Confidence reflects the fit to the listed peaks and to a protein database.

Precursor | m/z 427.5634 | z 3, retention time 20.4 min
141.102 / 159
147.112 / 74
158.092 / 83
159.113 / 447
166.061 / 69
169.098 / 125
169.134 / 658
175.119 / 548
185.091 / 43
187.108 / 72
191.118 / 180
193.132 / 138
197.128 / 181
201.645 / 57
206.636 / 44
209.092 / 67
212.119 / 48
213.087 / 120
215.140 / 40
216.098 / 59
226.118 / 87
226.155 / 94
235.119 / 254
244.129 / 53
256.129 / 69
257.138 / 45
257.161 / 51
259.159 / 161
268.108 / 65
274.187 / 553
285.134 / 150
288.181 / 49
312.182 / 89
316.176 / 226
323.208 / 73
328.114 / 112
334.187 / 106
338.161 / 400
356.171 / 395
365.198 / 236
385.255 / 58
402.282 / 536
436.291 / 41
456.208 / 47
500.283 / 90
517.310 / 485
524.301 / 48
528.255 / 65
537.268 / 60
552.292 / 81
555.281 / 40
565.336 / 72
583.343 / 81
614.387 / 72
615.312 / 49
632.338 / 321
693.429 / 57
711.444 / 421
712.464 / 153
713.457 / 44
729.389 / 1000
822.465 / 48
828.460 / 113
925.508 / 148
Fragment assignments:
- y1-NH3, 158.092
- internal-PV-CO, 169.134
- y1, 175.119
- internal-PD-CO, 185.091
- a2, 191.118
- y3-NH3²⁺, 193.132
- internal-PV, 197.128
- y3²⁺, 201.645
- internal-PD, 213.087
- internal-HP, 235.119
- internal-DK, 244.129
- internal-FH-CO, 257.138
- y2-NH3, 257.161
- y4²⁺, 259.159
- y2, 274.187
- internal-FH, 285.134
- internal-PDD, 328.114
- internal-HPV, 334.187
- b3-H2O, 338.161
- b3, 356.171
- y6²⁺, 365.198
- y3-NH3, 385.255
- y3, 402.282
- internal-PDDK, 456.208
- y4-NH3, 500.283
- y4, 517.310
- a5, 524.301
- b5, 552.292
- internal-PDDKV, 555.281
- y5-NH3, 615.312
- y5, 632.338
- y6, 729.389
- y7, 828.460
- y8, 925.508
Best match: AFHPVPDDKVR
Certainty: confident, 99%
Modified residues: none
Calculated monoisotopic mass: 1279.6673 Da
Matched intensity: 71%
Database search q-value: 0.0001
Protein: Phospholipase (MMYC01_206256, A0A175VY89)
Organism: Madurella mycetomatis

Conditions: The sample material stems from Madurella mycetomatis. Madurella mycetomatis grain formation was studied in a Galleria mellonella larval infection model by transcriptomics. Mycelia grown 7 days in iron-deplete medium, ground in liquid nitrogen, SDS lysis, FASP tryptic digest; 250 ng peptides on Dionex RSLCnano with Q Exactive, 2 h 13 min gradient, Top15 DDA; Proteome Discoverer search. Sample details: strain: MM55; material: mycelia; treatment: iron limitation; time: 7 days; medium: iron-deplete yeast nitrogen base with glucose and glutamine, pH 6.5; extract: SDS lysate, FASP tryptic digest. The enzyme used for digestion was trypsin. Measured on Q Exactive (HCD).